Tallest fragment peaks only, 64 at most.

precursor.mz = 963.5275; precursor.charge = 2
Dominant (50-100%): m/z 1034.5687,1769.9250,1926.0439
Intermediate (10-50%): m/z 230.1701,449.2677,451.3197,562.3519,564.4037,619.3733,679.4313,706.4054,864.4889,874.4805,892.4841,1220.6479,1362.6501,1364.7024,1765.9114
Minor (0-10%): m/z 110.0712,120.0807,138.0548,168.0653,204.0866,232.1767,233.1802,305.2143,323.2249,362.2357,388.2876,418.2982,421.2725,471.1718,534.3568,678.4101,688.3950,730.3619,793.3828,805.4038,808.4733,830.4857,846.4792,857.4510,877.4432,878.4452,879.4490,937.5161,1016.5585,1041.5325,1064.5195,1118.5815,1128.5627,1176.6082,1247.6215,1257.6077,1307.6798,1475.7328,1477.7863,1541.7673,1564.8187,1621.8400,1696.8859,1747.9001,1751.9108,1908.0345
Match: (tmtpro)-GSIGSWPEEDLK(tmtpro) (confidence 0.99)
Molecular formula: C74[13C]14H138N16[15N]4O27 | Calculated mass: 1925.0391 Da | Precursor mass error: +0.7 ppm | Protein: Mevalonate kinase (Mvk, P17256) | Organism: Rattus norvegicus | Observed mass: 1925.040 Da
Assigned peaks: y1 +K(tmtpro) = 451.3197, y2 +L = 564.4037, y3 +D = 679.4313, y4 +E = 808.4733, y5 +E = 937.5161, y6 +P = 1034.5687, y7 +W = 1220.6479, y8 +S = 1307.6798, y9 +G = 1364.7024, y10 +I = 1477.7863, y11 +S = 1564.8187, b1 +(tmtpro)-G = 362.2357, b2 +S = 449.2677, b3 +I = 562.3519, b4 +G = 619.3733, b5 +S = 706.4054, b6 +W = 892.4841, b8 +PE = 1118.5815, b9 +E = 1247.6215, b10 +D = 1362.6501, b11 +L = 1475.7328, y6-H2O = 1016.5585, b5-H2O = 688.3950, b6-H2O = 874.4805, a2 = 421.2725, a3 = 534.3568, a5 = 678.4101, a6 = 864.4889, p = 1926.0439, int. PEED = 471.1718, cleaved tag = 305.2143

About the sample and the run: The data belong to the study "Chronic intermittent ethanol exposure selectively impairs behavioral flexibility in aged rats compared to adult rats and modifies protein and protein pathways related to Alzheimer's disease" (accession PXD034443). The analysed material came from Rattus norvegicus. Experimental condition: material: hippocampus; time: young adult (8 weeks old at start); tmt mix: ethanol gavage and water gavage rats; fraction: 22. Digested with trypsin. Note that the instrument was Q Exactive HF.